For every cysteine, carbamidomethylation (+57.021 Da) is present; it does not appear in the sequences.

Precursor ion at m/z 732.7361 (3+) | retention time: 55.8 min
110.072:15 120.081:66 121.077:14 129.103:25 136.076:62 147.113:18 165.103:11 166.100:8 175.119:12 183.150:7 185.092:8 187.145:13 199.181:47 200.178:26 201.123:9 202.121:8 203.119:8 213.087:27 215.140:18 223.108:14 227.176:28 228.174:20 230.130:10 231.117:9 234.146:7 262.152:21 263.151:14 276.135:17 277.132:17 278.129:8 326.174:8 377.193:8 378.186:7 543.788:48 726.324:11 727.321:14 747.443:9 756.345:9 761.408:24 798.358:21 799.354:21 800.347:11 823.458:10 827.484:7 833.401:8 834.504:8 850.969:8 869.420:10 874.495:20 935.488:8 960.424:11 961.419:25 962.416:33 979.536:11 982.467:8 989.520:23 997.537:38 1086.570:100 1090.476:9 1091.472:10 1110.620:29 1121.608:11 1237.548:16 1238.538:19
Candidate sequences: {"KKFETLSYLPDLSDVELAK": "90%"}
Mods: none | Molecular formula: C101H162N22O32 | Calculated monoisotopic mass: 2195.1726 Da | Bond coverage: 8 of 18 | Order not shown by the fragments: F3-L6, S7-Y8, S13-A18
Explained peaks: 120.081 F immonium; 129.103 b2++; 136.076 Y immonium; 147.113 y1; 185.092 int PD-CO; 187.145 int TL-CO; 201.123 y2-NH3; 213.087 int PD; 215.140 int TL; 326.174 int LPD; 543.788 y10++; 747.443 b6; 761.408 y7; 874.495 y8; 979.536 b8-H2O; 989.520 y9; 997.537 b8; 1086.570 y10; 1110.620 b9

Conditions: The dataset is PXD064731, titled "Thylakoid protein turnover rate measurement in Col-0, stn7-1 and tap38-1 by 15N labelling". Species: Arabidopsis thaliana. Sample details: strain: Col-0; genotype: wild type; treatment: 15N metabolic labelling. The proteins were cleaved with trypsin. Run on Orbitrap Exploris 240, fragmented with HCD.